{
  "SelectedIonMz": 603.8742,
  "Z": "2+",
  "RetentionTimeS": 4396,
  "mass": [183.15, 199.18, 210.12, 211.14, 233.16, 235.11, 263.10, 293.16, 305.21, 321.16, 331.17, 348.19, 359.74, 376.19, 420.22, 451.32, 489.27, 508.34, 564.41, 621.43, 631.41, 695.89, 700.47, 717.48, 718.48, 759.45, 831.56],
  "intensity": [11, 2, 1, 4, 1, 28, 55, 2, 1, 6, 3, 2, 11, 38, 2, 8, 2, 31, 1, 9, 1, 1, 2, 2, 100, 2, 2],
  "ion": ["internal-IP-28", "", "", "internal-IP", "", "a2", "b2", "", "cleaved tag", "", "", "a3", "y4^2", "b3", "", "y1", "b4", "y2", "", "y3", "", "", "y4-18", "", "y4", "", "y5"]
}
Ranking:
  DFLIPIGK[TMTpro] (99%)
Precursor error: -0.5 ppm
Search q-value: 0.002
From protein: Pyruvate dehydrogenase E1 component subunit beta, mitochondrial (Pdhb, Q9D051)
Order not shown by the fragments: D1-F2

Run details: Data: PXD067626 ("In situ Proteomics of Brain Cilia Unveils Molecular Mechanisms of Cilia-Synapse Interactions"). In terms of species, the sample is from Mus musculus. The sample: extract: streptavidin-enriched biotinylated proteins; fraction: fraction 6. Enzyme used for proteolysis: trypsin. Fragmentation = HCD.